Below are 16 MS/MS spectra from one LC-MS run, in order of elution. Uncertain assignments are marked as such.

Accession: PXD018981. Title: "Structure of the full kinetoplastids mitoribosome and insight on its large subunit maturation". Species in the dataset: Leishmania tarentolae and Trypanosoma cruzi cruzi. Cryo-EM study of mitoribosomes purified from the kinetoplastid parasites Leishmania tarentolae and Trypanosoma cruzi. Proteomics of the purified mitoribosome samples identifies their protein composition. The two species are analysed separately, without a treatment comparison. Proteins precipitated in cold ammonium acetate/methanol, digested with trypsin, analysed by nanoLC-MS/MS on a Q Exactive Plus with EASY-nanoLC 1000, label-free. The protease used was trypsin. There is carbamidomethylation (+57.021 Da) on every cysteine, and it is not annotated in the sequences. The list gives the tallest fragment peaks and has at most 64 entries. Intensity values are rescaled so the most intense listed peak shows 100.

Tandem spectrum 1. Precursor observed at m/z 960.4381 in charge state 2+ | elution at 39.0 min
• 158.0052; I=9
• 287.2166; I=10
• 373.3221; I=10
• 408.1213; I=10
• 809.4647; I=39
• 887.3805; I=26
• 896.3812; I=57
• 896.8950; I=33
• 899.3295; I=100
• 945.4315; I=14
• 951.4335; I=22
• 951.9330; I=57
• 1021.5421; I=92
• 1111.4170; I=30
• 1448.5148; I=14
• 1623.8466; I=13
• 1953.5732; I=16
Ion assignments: 899.3295: b_8; 1021.5421: y_8; 951.9330: prec-NH3²⁺; 809.4647: y_6; 1111.4170: b_10; 887.3805: b_15²⁺; 951.4335: prec-H2O²⁺
Suggested sequence: YVGHSMSDPDSQYRKK, carrying a sodium ion in place of a proton (+21.982 Da) at an undetermined site (prob. 0.40); else another sequence or form (prob. 0.60)

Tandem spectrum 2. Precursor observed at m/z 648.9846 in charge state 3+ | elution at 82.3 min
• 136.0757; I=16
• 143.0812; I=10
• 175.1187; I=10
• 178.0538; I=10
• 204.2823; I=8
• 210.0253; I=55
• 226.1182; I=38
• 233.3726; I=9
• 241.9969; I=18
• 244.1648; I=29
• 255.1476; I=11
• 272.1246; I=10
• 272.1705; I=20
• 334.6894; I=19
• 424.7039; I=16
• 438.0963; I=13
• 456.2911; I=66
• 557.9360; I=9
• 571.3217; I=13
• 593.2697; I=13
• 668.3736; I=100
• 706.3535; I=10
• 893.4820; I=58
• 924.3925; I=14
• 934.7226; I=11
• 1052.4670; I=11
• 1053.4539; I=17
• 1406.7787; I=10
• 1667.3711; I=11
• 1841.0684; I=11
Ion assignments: 668.3736: y_6; 456.2911: y_4; 893.4820: y_8; 226.1182: int(QP); 272.1705: y_2; 334.6894: y_6²⁺; 136.0757: imm Y; 924.3925: b_8; 571.3217: y_5; 1052.4670: b_9; 255.1476: y_2-NH3; 175.1187: y_1
Suggested sequence: SPYKEMGMQPQPN(deam)LAPR (prob. 0.90)

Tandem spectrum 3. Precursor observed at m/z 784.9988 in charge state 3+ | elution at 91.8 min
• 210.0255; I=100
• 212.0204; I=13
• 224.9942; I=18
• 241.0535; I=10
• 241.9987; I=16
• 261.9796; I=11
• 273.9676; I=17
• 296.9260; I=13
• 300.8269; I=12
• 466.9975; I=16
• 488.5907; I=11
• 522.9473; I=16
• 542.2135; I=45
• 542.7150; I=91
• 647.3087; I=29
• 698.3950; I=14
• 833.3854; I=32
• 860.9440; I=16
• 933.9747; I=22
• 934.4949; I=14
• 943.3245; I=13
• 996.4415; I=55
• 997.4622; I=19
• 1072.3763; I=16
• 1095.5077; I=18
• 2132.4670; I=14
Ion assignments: 996.4415: y_8; 833.3854: y_7; 647.3087: y_6; 1095.5077: y_9; 1072.3763: b_10; 943.3245: b_9
Suggested sequence: GHQMDEGGMEGQVYWTRDGAQ picked at isotope +1 (prob. 0.90)

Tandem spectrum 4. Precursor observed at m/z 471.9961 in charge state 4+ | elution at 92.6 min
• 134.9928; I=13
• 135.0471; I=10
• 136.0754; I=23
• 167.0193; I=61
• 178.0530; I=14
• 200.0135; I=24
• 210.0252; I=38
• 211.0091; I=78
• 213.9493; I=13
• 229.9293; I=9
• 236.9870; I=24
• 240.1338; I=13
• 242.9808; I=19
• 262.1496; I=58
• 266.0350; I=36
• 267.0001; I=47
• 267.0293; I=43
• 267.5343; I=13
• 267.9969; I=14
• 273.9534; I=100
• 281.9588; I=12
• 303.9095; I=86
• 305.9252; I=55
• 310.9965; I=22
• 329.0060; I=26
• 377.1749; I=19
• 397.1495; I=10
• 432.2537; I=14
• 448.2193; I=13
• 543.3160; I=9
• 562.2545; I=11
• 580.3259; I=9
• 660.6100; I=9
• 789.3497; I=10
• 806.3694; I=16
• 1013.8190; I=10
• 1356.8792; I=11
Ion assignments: 262.1496: y_2; 136.0754: imm Y; 377.1749: y_3; 806.3694: y_7; 562.2545: y_5; 789.3497: y_7-NH3
Suggested sequence: EGVAYKVGKFPFNAN(deam)SR (prob. 0.90)

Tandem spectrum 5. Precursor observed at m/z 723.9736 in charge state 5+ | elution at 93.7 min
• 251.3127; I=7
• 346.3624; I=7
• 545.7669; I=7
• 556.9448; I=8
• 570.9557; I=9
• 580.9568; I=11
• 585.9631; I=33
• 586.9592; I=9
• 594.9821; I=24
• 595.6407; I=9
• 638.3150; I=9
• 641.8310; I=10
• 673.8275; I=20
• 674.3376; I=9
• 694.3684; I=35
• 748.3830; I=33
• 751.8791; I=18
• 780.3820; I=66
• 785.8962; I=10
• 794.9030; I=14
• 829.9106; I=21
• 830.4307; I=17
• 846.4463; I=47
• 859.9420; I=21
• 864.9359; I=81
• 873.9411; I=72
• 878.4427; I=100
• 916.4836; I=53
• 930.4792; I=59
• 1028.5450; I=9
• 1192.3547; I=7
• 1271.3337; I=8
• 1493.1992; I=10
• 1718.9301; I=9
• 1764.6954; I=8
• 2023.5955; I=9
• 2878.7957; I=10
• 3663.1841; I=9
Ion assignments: 878.4427: y_18²⁺; 864.9359: b_17-H2O²⁺; 873.9411: b_17²⁺; 780.3820: y_16²⁺; 930.4792: b_18²⁺; 846.4463: y_18-CH4SO²⁺; 694.3684: b_12²⁺; 585.9631: y_18³⁺; 748.3830: y_16-CH4SO²⁺; 829.9106: y_17²⁺; 673.8275: y_13²⁺; 751.8791: y_15²⁺; 830.4307: b_16²⁺; 794.9030: b_15²⁺; 785.8962: b_15-H2O²⁺; 641.8310: y_13-CH4SO²⁺; 638.3150: y_12²⁺; 1028.5450: b_20²⁺
Suggested sequence: AIFRRPTLSETDGGSASIPVGGVAASPADTSAPM(ox)RR picked at isotope +1 (prob. 0.90)

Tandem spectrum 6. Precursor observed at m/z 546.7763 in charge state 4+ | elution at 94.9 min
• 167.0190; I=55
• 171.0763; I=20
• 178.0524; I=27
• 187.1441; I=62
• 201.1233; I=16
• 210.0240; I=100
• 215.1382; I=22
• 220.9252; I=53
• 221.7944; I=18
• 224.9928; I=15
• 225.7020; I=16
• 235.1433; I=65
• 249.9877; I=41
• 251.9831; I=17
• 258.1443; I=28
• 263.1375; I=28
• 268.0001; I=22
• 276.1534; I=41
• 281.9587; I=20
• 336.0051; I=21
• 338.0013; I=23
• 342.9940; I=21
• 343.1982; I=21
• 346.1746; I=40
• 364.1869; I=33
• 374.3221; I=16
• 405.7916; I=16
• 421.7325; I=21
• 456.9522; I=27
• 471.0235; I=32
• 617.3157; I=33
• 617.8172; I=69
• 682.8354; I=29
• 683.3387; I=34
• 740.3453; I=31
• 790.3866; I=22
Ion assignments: 617.8172: y_10²⁺ M+1; 235.1433: a_2; 276.1534: y_2; 346.1746: b_3-H2O; 683.3387: y_11²⁺ M+1; 364.1869: b_3; 617.3157: y_10²⁺; 740.3453: y_12²⁺; 682.8354: y_11²⁺; 258.1443: y_2-H2O; 263.1375: b_2; 343.1982: int(TLQ)
Suggested sequence: YVTLQVDMGEEQMRKVEK picked at isotope +1 (prob. 0.90)

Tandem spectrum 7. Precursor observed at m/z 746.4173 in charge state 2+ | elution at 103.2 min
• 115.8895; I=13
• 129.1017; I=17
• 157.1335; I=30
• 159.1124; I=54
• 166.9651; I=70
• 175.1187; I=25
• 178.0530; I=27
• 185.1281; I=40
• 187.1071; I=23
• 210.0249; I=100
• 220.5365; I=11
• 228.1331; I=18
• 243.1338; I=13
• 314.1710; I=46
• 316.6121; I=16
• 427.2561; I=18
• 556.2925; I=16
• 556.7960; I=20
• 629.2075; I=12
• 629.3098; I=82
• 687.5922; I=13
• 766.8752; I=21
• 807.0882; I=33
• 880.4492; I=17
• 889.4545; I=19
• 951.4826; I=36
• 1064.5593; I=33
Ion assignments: 314.1710: b_3; 185.1281: b_2; 951.4826: y_8; 1064.5593: y_9; 157.1335: a_2; 175.1187: y_1; 427.2561: b_4; 880.4492: y_7
Suggested sequence: ALEIIAYEVEKGR picked at isotope +1 (prob. 0.99)

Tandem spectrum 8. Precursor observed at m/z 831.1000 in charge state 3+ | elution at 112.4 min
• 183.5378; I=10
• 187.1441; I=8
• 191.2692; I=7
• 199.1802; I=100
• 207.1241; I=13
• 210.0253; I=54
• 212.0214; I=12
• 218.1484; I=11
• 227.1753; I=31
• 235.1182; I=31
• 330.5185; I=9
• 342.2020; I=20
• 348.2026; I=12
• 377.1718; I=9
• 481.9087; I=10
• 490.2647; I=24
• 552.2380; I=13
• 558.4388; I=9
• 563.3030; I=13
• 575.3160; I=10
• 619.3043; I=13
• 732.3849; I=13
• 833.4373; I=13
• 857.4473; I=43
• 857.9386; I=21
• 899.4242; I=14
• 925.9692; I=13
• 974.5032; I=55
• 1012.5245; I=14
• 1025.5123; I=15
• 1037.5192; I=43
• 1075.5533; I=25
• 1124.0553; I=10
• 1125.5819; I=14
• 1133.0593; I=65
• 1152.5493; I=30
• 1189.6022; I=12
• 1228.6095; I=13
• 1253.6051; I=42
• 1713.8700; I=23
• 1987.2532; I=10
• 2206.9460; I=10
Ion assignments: 199.1802: a_2; 1133.0593: y_21²⁺; 974.5032: y_18²⁺; 857.4473: y_16²⁺; 1037.5192: y_10; 1253.6051: y_12; 235.1182: int(PH); 227.1753: b_2; 1152.5493: y_11; 1075.5533: y_20²⁺; 490.2647: y_5; 1713.8700: y_16; 342.2020: b_3; 1012.5245: b_9; 833.4373: y_8; 925.9692: y_17²⁺; 207.1241: int(PH-CO); 732.3849: y_7; 563.3030: b_10²⁺; 619.3043: y_6; 1189.6022: y_22²⁺; 348.2026: int(PHL); 218.1484: y_2; 1124.0553: y_21-H2O²⁺
Suggested sequence: LLDTTPHPHLLTN(deam)GFTLESNAAK (prob. 0.99)

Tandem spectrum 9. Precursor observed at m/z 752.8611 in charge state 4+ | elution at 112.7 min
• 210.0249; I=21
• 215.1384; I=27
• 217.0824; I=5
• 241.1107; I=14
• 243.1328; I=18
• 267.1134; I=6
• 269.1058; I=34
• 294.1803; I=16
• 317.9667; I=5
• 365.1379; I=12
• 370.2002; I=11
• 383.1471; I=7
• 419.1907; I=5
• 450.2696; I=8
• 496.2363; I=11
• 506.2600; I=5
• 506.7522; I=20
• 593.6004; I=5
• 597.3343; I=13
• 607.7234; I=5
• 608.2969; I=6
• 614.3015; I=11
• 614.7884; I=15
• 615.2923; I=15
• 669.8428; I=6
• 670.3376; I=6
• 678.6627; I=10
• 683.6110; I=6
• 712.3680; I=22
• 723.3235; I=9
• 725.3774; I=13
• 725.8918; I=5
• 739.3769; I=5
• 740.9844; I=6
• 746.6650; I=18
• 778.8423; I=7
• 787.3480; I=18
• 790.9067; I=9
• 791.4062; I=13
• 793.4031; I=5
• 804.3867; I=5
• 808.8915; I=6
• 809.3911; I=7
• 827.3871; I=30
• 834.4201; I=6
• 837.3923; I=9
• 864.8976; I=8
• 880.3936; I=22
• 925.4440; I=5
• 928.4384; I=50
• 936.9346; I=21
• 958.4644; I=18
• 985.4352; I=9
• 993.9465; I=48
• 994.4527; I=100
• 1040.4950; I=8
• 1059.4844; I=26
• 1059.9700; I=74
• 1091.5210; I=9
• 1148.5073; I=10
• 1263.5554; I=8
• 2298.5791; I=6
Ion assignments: 928.4384: y_8; 827.3871: y_7; 215.1384: a_2; 712.3680: y_6; 243.1328: b_2; 958.4644: b_17²⁺; 294.1803: y_2; 725.3774: b_13²⁺; 597.3343: y_5; 791.4062: b_14²⁺ M+1; 1148.5073: y_10; 1091.5210: y_9; 790.9067: b_14²⁺; 450.2696: y_4; 1263.5554: y_11; 809.3911: y_7-H2O; 419.1907: int(DFGV)
Suggested sequence: LEAGKDVQLKHTEMYDGYTDDFGVFK picked at isotope +2 (prob. 0.90)

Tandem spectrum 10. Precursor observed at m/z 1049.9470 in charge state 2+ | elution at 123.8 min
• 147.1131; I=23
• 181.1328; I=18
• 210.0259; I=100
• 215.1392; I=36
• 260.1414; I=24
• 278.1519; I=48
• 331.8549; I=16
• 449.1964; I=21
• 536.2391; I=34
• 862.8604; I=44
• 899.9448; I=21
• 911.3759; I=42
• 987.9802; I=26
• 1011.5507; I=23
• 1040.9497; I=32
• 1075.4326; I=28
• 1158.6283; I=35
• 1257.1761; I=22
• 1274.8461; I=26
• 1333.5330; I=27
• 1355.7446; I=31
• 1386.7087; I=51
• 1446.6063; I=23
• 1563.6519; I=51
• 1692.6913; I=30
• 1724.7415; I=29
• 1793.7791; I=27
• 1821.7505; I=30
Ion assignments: 1563.6519: b_13; 278.1519: y_2; 862.8604: y_14²⁺; 911.3759: b_15²⁺; 536.2391: y_4; 1040.9497: prec-H2O²⁺; 1692.6913: b_14; 1821.7505: b_15; 1724.7415: y_14; 1075.4326: y_9; 1333.5330: y_11; 260.1414: b_2; 147.1131: y_1; 1446.6063: y_12
Suggested sequence: MKDFMLEEGIMTDEEMK and a sodium ion in place of a proton (+21.982 Da), position not fixed by the fragments (prob. 0.90)

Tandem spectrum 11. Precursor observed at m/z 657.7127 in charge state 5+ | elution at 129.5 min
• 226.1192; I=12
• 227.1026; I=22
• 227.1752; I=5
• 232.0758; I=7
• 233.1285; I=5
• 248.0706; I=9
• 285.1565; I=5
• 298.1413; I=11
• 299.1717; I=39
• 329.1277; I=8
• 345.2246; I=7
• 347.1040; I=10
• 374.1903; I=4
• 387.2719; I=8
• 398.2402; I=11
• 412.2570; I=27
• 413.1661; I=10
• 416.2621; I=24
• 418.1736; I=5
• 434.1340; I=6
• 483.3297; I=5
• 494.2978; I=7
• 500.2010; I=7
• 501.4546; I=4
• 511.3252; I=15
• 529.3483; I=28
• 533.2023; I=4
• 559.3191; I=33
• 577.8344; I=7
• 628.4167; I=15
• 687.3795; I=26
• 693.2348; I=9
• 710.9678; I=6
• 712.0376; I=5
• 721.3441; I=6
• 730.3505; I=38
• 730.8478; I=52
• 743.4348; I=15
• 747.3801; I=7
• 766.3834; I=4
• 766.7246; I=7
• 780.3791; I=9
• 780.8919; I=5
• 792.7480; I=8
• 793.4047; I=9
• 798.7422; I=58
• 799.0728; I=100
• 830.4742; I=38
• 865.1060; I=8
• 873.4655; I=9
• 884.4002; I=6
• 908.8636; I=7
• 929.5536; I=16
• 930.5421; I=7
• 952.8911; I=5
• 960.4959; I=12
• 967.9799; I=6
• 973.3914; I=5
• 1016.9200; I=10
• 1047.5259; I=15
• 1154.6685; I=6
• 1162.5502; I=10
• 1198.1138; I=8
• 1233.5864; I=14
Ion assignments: 799.0728: y_22³⁺ M+1; 798.7422: y_22³⁺; 830.4742: y_8; 529.3483: y_5; 416.2621: y_4; 929.5536: y_9; 743.4348: y_7; 628.4167: y_6; 347.1040: int(CAD); 693.2348: b_6; 329.1277: b_3-H2O; 577.8344: y_11²⁺; 345.2246: y_3; 766.7246: y_21³⁺ M+1; 967.9799: y_18²⁺; 1154.6685: y_11; 434.1340: int(SCAD); 712.0376: y_20³⁺; 418.1736: b_4; 533.2023: b_5; 766.3834: y_21³⁺
Suggested sequence: VSCADCPTPYAKDLEVASQPQVSDVLAVAR + a potassium ion in place of a proton (+37.956 Da) (site open) (prob. 0.90)

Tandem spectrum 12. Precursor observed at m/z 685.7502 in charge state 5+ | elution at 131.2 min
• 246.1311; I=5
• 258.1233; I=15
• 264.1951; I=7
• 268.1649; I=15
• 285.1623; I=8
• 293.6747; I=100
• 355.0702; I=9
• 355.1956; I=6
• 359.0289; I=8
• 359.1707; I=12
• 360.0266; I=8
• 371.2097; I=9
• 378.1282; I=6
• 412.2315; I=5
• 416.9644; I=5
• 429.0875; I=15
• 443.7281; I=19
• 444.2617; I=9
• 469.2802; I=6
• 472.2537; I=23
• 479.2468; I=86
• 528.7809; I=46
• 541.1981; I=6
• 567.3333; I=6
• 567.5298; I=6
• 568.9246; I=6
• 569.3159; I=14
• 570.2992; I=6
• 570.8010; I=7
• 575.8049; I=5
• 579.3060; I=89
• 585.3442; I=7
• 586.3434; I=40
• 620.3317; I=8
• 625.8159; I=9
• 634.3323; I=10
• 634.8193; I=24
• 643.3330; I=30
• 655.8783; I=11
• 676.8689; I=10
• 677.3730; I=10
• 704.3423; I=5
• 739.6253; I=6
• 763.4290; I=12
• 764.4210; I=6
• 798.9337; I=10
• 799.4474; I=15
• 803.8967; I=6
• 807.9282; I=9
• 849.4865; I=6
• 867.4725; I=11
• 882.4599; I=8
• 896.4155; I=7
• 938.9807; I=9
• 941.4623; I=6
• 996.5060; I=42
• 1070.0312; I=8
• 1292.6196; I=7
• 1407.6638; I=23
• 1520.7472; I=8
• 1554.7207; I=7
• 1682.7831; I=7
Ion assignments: 293.6747: y_5²⁺; 579.3060: y_11²⁺; 479.2468: y_9²⁺; 528.7809: y_10²⁺; 996.5060: b_16²⁺; 586.3434: y_5; 643.3330: y_12²⁺; 634.8193: y_12-NH3²⁺; 472.2537: b_4; 443.7281: y_8²⁺; 268.1649: b_3-H2O; 258.1233: int(AW); 569.3159: y_5-NH3; 359.1707: int(TAW); 634.3323: y_12-H2O²⁺; 677.3730: b_11²⁺ M+1; 676.8689: b_11²⁺; 798.9337: b_13-H2O²⁺; 371.2097: int(AWL); 807.9282: b_13²⁺; 938.9807: b_15²⁺; 444.2617: a_4; 1070.0312: b_17²⁺; 285.1623: y_5-NH3²⁺; 620.3317: b_10²⁺; 896.4155: y_16-H2O²⁺; 570.8010: y_11-NH3²⁺; 585.3442: b_5; 567.3333: b_5-H2O; 570.2992: y_11-H2O²⁺; 355.1956: int(PEK); 378.1282: int(FDD); 412.2315: int(PSAR)
Suggested sequence: LTAWLPEKYHIVYFDDFQTVAANDPSARR picked at isotope +1 (prob. 0.90)

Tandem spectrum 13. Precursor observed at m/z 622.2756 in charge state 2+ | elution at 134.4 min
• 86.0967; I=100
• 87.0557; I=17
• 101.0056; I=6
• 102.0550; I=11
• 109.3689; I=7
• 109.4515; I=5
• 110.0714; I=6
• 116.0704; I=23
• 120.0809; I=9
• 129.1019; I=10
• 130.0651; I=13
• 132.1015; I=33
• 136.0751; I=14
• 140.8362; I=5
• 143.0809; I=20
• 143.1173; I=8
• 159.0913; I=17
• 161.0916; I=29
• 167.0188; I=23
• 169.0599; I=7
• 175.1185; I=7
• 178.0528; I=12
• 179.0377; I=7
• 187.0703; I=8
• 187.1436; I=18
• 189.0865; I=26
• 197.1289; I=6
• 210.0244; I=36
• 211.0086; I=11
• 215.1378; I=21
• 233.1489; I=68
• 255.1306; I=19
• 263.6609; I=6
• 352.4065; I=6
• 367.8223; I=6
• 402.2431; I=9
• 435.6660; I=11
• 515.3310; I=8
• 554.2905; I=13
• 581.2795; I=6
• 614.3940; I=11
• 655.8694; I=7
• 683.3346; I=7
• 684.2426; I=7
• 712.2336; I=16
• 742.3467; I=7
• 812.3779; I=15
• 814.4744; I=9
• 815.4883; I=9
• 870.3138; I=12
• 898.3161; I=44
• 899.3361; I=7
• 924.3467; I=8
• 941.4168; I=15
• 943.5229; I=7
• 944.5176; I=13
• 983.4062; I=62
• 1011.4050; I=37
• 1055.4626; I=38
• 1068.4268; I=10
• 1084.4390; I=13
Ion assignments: 86.0967: imm L/I; 233.1489: y_2; 983.4062: a_8; 898.3161: b_7; 1055.4626: y_8; 1011.4050: b_8; 132.1015: y_1; 161.0916: a_2; 189.0865: b_2; 215.1378: y_2-H2O; 159.0913: imm W; 87.0557: imm N; 712.2336: b_6; 812.3779: y_6; 941.4168: y_7; 102.0550: imm E; 684.2426: a_6; 683.3346: y_5
Suggested sequence: STNEEEWLTL + a sodium ion in place of a proton (+21.982 Da) (site open) (prob. 0.90)

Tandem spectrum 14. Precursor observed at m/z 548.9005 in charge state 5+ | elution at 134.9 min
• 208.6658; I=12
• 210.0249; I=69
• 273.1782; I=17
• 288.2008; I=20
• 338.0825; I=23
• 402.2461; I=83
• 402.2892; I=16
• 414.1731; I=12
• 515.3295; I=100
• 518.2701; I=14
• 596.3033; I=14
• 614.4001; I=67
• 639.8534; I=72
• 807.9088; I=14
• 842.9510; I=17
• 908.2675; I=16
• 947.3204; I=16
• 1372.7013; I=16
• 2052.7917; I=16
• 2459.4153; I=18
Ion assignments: 515.3295: y_4; 402.2461: y_3; 614.4001: y_5; 288.2008: y_2
Suggested sequence: GVELCLKAADQLAKEGIEAEVINLR picked at isotope +1 (prob. 0.60); else another sequence or form (prob. 0.40)

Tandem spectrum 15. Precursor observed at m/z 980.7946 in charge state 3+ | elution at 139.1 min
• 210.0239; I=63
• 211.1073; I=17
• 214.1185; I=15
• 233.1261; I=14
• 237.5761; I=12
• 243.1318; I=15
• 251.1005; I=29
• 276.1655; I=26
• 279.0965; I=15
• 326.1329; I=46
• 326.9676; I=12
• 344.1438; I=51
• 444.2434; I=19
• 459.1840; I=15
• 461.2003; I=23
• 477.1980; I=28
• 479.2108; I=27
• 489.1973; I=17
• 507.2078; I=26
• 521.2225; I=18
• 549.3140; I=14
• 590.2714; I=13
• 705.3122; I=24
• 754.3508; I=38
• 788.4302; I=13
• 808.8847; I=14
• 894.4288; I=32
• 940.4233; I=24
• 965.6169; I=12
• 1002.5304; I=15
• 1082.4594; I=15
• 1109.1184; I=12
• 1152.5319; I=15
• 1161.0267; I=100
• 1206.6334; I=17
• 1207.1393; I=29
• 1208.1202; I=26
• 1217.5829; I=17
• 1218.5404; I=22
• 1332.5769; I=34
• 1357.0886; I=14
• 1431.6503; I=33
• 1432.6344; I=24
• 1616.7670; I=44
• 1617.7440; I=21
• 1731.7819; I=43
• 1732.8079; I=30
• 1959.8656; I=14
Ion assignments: 1161.0267: y_18²⁺; 344.1438: b_3; 326.1329: b_3-H2O; 1616.7670: y_12; 1731.7819: y_13; 754.3508: y_5; 1332.5769: y_9; 1431.6503: y_10; 251.1005: int(DY-CO); 477.1980: int(PYTD); 479.2108: a_4; 507.2078: b_4; 276.1655: y_2; 940.4233: y_6; 1218.5404: y_8; 211.1073: b_2-H2O; 1217.5829: y_19²⁺; 489.1973: b_4-H2O; 279.0965: int(DY); 214.1185: int(VN); 1152.5319: y_18-NH3²⁺; 808.8847: y_12²⁺
Suggested sequence: EVDYLPYTDLN(deam)GKVNFMWWYETR (prob. 0.98)

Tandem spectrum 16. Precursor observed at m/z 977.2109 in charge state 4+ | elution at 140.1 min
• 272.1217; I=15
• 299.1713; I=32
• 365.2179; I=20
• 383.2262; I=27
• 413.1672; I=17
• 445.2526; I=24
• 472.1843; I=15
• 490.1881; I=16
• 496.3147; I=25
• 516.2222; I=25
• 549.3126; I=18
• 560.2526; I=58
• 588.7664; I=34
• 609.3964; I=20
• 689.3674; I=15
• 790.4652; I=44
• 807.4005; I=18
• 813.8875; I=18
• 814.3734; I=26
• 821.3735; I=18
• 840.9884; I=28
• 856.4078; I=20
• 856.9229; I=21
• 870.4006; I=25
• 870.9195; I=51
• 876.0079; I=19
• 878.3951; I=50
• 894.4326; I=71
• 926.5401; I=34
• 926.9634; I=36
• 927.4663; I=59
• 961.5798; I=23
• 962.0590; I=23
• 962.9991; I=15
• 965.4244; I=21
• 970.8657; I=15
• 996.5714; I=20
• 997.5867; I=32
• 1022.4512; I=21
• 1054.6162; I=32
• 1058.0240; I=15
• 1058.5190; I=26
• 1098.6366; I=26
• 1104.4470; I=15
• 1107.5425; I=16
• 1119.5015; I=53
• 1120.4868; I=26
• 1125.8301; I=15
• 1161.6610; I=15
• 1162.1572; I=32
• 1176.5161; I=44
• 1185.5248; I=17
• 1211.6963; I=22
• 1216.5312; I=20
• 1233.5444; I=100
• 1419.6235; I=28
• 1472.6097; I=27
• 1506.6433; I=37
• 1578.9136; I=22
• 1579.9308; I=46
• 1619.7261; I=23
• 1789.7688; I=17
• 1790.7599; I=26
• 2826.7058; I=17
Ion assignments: 1233.5444: y_14; 560.2526: y_12²⁺; 1119.5015: y_12; 878.3951: y_9; 1176.5161: y_13; 1506.6433: y_16; 588.7664: y_13²⁺; 299.1713: int(LAN); 1419.6235: y_15; 383.2262: int(VPVS); 1472.6097: b_14; 1790.7599: b_17 M+1; 1058.5190: y_22²⁺ M+1; 516.2222: b_5; 496.3147: int(PVSVI); 1619.7261: y_17; 1022.4512: y_11; 965.4244: y_10; 1216.5312: y_14-NH3; 609.3964: int(PVSVIL); 821.3735: y_8; 1185.5248: b_11; 1789.7688: b_17; 1107.5425: y_23²⁺; 1058.0240: y_22²⁺; 272.1217: int(VGD)
Suggested sequence: GLANCPEQESVGDDFAVPVSVILSWGGPGSGSSTNAADR picked at isotope +2 (prob. 0.90)